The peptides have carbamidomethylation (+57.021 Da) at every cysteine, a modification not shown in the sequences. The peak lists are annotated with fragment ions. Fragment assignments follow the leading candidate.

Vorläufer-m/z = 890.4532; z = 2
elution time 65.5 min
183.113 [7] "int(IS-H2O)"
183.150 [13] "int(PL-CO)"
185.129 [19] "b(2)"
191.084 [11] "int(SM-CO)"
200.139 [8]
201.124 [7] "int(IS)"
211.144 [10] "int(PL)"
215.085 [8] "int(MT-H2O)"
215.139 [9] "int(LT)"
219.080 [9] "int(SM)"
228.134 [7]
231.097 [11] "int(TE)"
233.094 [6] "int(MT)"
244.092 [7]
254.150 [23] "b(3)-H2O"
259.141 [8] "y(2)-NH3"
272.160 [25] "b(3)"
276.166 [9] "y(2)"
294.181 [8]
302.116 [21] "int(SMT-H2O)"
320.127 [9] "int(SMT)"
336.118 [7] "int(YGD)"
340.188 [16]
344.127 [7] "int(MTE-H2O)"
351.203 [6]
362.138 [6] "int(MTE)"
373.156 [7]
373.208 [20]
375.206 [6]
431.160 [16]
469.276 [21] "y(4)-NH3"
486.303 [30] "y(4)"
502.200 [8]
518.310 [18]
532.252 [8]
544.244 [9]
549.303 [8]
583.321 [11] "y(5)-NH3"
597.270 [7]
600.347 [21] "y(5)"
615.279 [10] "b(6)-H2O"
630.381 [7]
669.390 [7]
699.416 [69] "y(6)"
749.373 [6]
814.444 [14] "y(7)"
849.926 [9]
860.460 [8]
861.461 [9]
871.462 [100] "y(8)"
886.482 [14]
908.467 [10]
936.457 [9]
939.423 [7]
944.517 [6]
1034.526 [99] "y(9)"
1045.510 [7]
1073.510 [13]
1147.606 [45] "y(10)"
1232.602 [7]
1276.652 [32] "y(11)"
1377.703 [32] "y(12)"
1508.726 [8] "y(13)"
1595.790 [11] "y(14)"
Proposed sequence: AISMTELYGDVNPLTR 0.99
Monoisotopic mass: 1778.8873 Da
Precursor error: +2.6 ppm
Explained intensity: 72%
Bond coverage: 12 of 15
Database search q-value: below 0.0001
Protein's organism: Leishmania mexicana
Neutral mass: 1778.892 Da
Residues the ladder does not order: A1-I2, P13-L14, T15-R16

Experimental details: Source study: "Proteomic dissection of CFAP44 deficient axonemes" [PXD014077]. The sample analysed here came from Leishmania mexicana MHOM/GT/2001/U1103. The sample: strain: MHOM/GT/2001/U1103 Cas9 T7; material: flagellar skeletons (axonemes) of promastigotes; genotype: parental (Cas9 T7); extract: detergent- and salt-insoluble flagellar skeleton fraction. Proteolysis: trypsin. These are HCD spectra acquired on Q Exactive.